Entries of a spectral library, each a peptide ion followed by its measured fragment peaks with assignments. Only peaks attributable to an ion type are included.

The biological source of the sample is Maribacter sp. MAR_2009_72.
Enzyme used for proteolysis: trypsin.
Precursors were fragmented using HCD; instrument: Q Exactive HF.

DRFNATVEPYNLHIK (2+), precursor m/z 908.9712
129.102 (int. 9) y1-H2O
147.112 (int. 7) y1
223.155 (int. 16) int(LH-CO)
251.149 (int. 33) int(LH)
255.110 (int. 9) b2-NH3
260.197 (int. 19) y2
261.123 (int. 7) int(PY)
272.137 (int. 6) b2
375.167 (int. 20) int(PYN)
397.256 (int. 45) y3
488.254 (int. 6) int(PYNL)
510.341 (int. 12) y4
604.279 (int. 6) b5
624.384 (int. 8) y5
625.310 (int. 8) int(PYNLH)
701.838 (int. 5) b12-H2O++
705.334 (int. 5) b6
710.845 (int. 30) b12++
770.871 (int. 11) b13-NH3++
779.373 (int. 86) b13++
804.400 (int. 24) b7
835.917 (int. 37) b14++
851.448 (int. 28) y14++
884.495 (int. 38) y7
899.958 (int. 13) p-H2O++
900.460 (int. 36) p-NH3++
905.443 (int. 7) a8
933.438 (int. 88) b8
1013.536 (int. 10) y8
1193.558 (int. 10) b10
1213.650 (int. 8) y10
1307.600 (int. 43) b11
1392.696 (int. 36) a12
1420.684 (int. 100) b12
1545.830 (int. 6) y13
1557.751 (int. 13) b13
How sure: 99%

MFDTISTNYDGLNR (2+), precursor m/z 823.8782
120.081 (int. 8) imm(F)
136.076 (int. 9) imm(Y)
158.093 (int. 2) y1-NH3
175.119 (int. 31) y1
187.144 (int. 5) int(TI-CO)
197.129 (int. 3) int(TI-H2O)
215.139 (int. 3) int(TI)
217.082 (int. 11) int(DT)
251.122 (int. 41) a2
263.103 (int. 5) int(FD)
272.135 (int. 2) y2-NH3
279.116 (int. 19) b2
289.162 (int. 5) y2
312.156 (int. 5) int(DTI-H2O)
330.165 (int. 3) int(DTI)
346.140 (int. 11) int(FDT-H2O)
364.151 (int. 10) int(FDT)
394.143 (int. 17) b3
459.269 (int. 39) y4
477.178 (int. 20) b4-H2O
495.191 (int. 18) b4
557.264 (int. 2) y5-NH3
574.293 (int. 8) y5
580.281 (int. 5) a5
590.268 (int. 5) b5-H2O
608.276 (int. 2) b5
737.358 (int. 9) y6
851.399 (int. 16) y7
935.427 (int. 2) y8-NH3
952.448 (int. 22) y8
1021.468 (int. 5) y9-H2O
1022.453 (int. 7) y9-NH3
1039.480 (int. 100) y9
1152.565 (int. 19) y10
1253.610 (int. 13) y11
1350.633 (int. 2) y12-H2O
1351.615 (int. 3) y12-NH3
1368.638 (int. 18) y12
How sure: 99%